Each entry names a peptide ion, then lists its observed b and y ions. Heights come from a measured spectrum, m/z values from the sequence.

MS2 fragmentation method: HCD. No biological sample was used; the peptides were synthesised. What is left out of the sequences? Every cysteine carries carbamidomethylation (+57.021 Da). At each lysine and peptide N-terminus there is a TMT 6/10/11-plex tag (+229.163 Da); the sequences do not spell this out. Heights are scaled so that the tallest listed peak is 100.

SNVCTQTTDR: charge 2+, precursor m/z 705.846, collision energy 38
• 175.119 [100] <y(1)>
• 290.146 [3] <y(2)>
• 317.202 [17] <b(1)>
• 391.194 [6] <y(3)>
• 431.245 [23] <b(2)>
• 492.241 [4] <y(4)>
• 530.314 [25] <b(3)>
• 620.300 [5] <y(5)>
• 690.344 [28] <b(4)>
• 721.348 [7] <y(6)>
• 791.392 [13] <b(5)>
• 881.378 [14] <y(7)>
• 919.451 [20] <b(6)>
• 980.447 [6] <y(8)>
• 1020.498 [8] <b(7)>
• 1094.490 [9] <y(9)>
• 1236.573 [17] <b(9)>

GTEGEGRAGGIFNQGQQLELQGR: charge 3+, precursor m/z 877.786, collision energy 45
• 175.119 [99] <y(1)>
• 232.140 [56] <y(2)>
• 287.192 [37] <b(1)>
• 360.199 [41] <y(3)>
• 388.239 [34] <b(2)>
• 458.738 [18] <b(7)^2>
• 473.283 [100] <y(4)>
• 517.282 [67] <b(3)>
• 522.767 [5] <b(9)^2>
• 551.278 [28] <b(10)^2>
• 574.303 [46] <b(4)>
• 602.326 [44] <y(5)>
• 607.820 [57] <b(11)^2>
• 681.354 [42] <b(12)^2>
• 703.346 [79] <b(5)>
• 715.410 [41] <y(6)>
• 738.376 [48] <b(13)^2>
• 760.367 [33] <b(6)>
• 802.405 [28] <b(14)^2>
• 822.926 [7] <y(15)^2>
• 830.916 [32] <b(15)^2>
• 843.468 [25] <y(7)>
• 894.945 [39] <b(16)^2>
• 916.469 [7] <b(7)>
• 936.495 [10] <y(17)^2>
• 958.974 [18] <b(17)^2>
• 965.006 [8] <y(18)^2>
• 971.527 [18] <y(8)>
• 1015.516 [5] <b(18)^2>
• 1028.548 [69] <y(9)>
• 1029.527 [37] <y(19)^2>
• 1058.038 [7] <y(20)^2>
• 1101.549 [6] <b(10)>
• 1122.559 [4] <y(21)^2>
• 1156.607 [17] <y(10)>
• 1214.633 [4] <b(11)>
• 1229.120 [5] <b(22)^2>
• 1270.650 [21] <y(11)>
• 1361.701 [3] <b(12)>
• 1417.718 [20] <y(12)>
• 1475.744 [6] <b(13)>
• 1587.824 [5] <y(14)>
• 1603.803 [5] <b(14)>
• 1644.845 [9] <y(15)>
• 1660.824 [3] <b(15)>
• 1715.882 [9] <y(16)>

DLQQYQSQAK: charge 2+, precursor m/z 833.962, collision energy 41
• 345.197 [100] <b(1)>
• 376.276 [35] <y(1)>
• 447.313 [29] <y(2)>
• 458.281 [39] <b(2)>
• 575.371 [11] <y(3)>
• 586.340 [53] <b(3)>
• 662.403 [26] <y(4)>
• 714.398 [42] <b(4)>
• 790.462 [11] <y(5)>
• 877.462 [16] <b(5)>
• 953.525 [10] <y(6)>
• 1005.520 [11] <b(6)>
• 1081.584 [4] <y(7)>
• 1092.552 [5] <b(7)>
• 1209.642 [1] <y(8)>
• 1220.611 [3] <b(8)>
• 1291.648 [1] <b(9)>
• 1322.727 [2] <y(9)>

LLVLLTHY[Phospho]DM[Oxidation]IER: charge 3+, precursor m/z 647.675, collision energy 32
• 175.119 [40] <y(1)>
• 304.162 [10] <y(2)>
• 343.254 [11] <b(1)>
• 417.246 [7] <y(3)>
• 456.338 [23] <b(2)>
• 510.344 [19] <b(7)^2>
• 530.202 [64] <y(7)^2>
• 555.407 [65] <b(3)>
• 564.281 [10] <y(4)>
• 580.726 [46] <y(8)^2>
• 631.859 [22] <b(8)^2>
• 637.268 [10] <y(9)^2>
• 668.491 [100] <b(4)>
• 679.308 [14] <y(5)>
• 689.373 [39] <b(9)^2>
• 693.810 [5] <y(10)^2>
• 762.890 [18] <b(10)^2>
• 781.575 [55] <b(5)>
• 819.432 [8] <b(11)^2>
• 882.623 [38] <b(6)>
• 883.954 [7] <b(12)^2>
• 922.338 [31] <y(6)>
• 1059.396 [16] <y(7)>
• 1160.444 [10] <y(8)>

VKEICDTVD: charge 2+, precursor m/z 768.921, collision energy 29
• 233.113 [2] <y(2)>
• 329.239 [3] <b(1)>
• 464.815 [9] <b(4)^2>
• 544.831 [9] <b(5)^2>
• 602.344 [100] <b(6)^2>
• 609.218 [1] <y(5)>
• 652.868 [83] <b(7)^2>
• 686.497 [1] <b(2)>
• 702.402 [99] <b(8)^2>
• 815.539 [2] <b(3)>
• 928.623 [4] <b(4)>
• 1088.654 [2] <b(5)>
• 1203.681 [2] <b(6)>
• 1208.603 [4] <y(8)>
• 1304.728 [2] <b(7)>

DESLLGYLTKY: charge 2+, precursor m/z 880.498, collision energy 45
• 345.197 [70] <b(1)>
• 474.240 [60] <b(2)>
• 539.339 [24] <y(2)>
• 561.272 [100] <b(3)>
• 640.387 [21] <y(3)>
• 674.356 [67] <b(4)>
• 753.471 [13] <y(4)>
• 787.440 [30] <b(5)>
• 844.461 [50] <b(6)>
• 916.534 [5] <y(5)>
• 973.556 [10] <y(6)>
• 1007.525 [17] <b(7)>
• 1086.640 [5] <y(7)>
• 1120.609 [6] <b(8)>

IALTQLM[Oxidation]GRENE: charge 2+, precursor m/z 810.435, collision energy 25
• 262.103 [6] <y(2)>
• 343.254 [100] <b(1)>
• 414.291 [45] <b(2)>
• 527.375 [49] <b(3)>
• 604.269 [17] <y(5)>
• 615.366 [30] <b(9)^2>
• 628.423 [19] <b(4)>
• 679.887 [35] <b(10)^2>
• 736.908 [75] <b(11)^2>
• 751.304 [13] <y(6)>
• 756.482 [24] <b(5)>
• 869.566 [19] <b(6)>
• 992.447 [9] <y(8)>
• 1016.601 [14] <b(7)>
• 1093.494 [21] <y(9)>
• 1206.578 [12] <y(10)>
• 1277.615 [29] <y(11)>

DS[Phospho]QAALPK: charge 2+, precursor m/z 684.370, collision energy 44
• 345.197 [38] <b(1)>
• 376.276 [24] <y(1)>
• 473.328 [100] <y(2)>
• 512.195 [3] <b(2)>
• 586.413 [8] <y(3)>
• 711.291 [4] <b(4)>
• 728.487 [3] <y(5)>
• 782.328 [3] <b(5)>

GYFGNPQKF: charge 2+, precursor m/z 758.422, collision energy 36
• 287.192 [20] <b(1)>
• 374.731 [1] <y(4)^2>
• 450.255 [34] <b(2)>
• 523.344 [29] <y(2)>
• 597.323 [22] <b(3)>
• 651.403 [7] <y(3)>
• 654.345 [26] <b(4)>
• 675.882 [29] <b(8)^2>
• 748.456 [100] <y(4)>
• 768.388 [93] <b(5)>
• 862.498 [12] <y(5)>
• 865.441 [5] <b(6)>
• 919.520 [24] <y(6)>
• 993.499 [17] <b(7)>
• 1066.588 [17] <y(7)>
• 1229.652 [8] <y(8)>

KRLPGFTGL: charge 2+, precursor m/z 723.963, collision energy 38
• 132.102 [17] <y(1)>
• 189.123 [31] <y(2)>
• 290.171 [27] <y(3)>
• 505.847 [44] <b(5)^2>
• 579.382 [77] <b(6)^2>
• 587.428 [37] <b(1)>
• 591.314 [75] <y(6)>
• 629.905 [58] <b(7)^2>
• 658.416 [100] <b(8)^2>
• 704.398 [31] <y(7)>
• 743.529 [42] <b(2)>
• 856.613 [14] <b(3)>
• 860.499 [14] <y(8)>
• 1157.756 [10] <b(6)>